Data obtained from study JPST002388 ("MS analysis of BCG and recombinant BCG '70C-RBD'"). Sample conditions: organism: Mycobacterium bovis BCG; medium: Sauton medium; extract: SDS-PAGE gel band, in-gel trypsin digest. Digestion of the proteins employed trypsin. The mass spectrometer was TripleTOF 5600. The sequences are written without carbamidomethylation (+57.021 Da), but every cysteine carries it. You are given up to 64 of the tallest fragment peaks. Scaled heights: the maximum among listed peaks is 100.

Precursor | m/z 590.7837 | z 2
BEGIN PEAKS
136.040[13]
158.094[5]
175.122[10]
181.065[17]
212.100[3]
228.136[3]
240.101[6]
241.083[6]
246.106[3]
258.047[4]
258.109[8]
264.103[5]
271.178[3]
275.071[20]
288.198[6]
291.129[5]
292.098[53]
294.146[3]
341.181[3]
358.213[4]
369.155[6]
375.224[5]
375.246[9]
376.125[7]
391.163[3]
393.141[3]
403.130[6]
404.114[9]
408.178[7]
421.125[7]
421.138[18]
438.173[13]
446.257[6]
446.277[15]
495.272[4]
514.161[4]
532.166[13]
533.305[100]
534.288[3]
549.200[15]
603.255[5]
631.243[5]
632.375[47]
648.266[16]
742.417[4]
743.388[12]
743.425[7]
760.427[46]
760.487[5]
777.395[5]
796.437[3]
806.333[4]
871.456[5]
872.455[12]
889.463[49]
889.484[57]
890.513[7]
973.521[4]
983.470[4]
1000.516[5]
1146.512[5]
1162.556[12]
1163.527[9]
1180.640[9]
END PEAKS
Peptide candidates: {"M(diox)QEQVSASLR": "90%"}
PTMs: dioxidation on M1
Precursor error: -2.1 ppm
Matched intensity: 69%
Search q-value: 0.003
Measured neutral mass: 1179.553 Da
Order not shown by the fragments: M1-Q2
Ions assigned:
533.305	y5
889.484	y8
292.098	b2
632.375	y6
760.427	y7
275.071	b2-NH3
421.138	b3
648.266	b5
446.277	y4
549.200	b4
532.166	b4-NH3
136.040	a1
743.388	y7-NH3
872.455	y8-NH3
175.122	y1
404.114	b3-NH3
258.109	internal QE
288.198	y2
240.101	internal QE-H2O
403.130	b3-H2O
264.103	a2
1000.516	y9-NH3
871.456	y8-H2O
631.243	b5-NH3
158.094	y1-NH3
358.213	y3-NH3
742.417	y7-H2O
806.333	b7
246.106	internal SAS
228.136	internal QV
393.141	a3
271.178	y2-NH3